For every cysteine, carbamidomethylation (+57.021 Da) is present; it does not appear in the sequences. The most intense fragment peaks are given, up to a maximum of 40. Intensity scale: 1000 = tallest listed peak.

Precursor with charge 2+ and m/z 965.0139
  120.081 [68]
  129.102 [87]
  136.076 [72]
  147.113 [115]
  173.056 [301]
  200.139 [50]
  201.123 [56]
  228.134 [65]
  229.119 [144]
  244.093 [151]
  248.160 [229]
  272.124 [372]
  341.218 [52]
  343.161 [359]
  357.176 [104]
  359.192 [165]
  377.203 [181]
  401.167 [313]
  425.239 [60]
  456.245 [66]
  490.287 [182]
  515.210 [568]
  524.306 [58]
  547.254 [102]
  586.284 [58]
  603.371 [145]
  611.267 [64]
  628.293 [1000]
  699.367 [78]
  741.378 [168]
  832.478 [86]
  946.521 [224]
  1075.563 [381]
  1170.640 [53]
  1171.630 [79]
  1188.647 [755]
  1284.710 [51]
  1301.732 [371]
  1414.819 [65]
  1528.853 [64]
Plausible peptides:
1. [Carbamyl]-EVENLILENTQLLETK, probability 99%
Molecular formula: C83H141N21O31
Precursor mass error: +1.6 ppm
Backbone bonds with an ion: 14 of 15
Labelled peaks: y1 at 147.113 | y2 at 248.160 | y3 at 377.203 | y4 at 490.287 | y5 at 603.371 | y7 at 832.478 | y8 at 946.521 | y9 at 1075.563 | y10 at 1188.647 | y11 at 1301.732 | y12 at 1414.819 | y13 at 1528.853 | b1 at 173.056 | b2 at 272.124 | b3 at 401.167 | b4 at 515.210 | b5 at 628.293 | b6 at 741.378 | y1-H2O at 129.102 | y3-H2O at 359.192 | y10-H2O at 1170.640 | y10-NH3 at 1171.630 | y11-NH3 at 1284.710 | b5-NH3 at 611.267 | int(NL-CO) at 200.139 | int(VE-CO) at 201.123 | int(NL) at 228.134 | int(VE) at 229.119 | int(EN) at 244.093 | int(NLI) at 341.218 | int(VEN) at 343.161 | int(ENL) at 357.176 | int(VENL) at 456.245

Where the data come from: Taxon: Homo sapiens. Proteolysis: trypsin. Fragmentation method: HCD.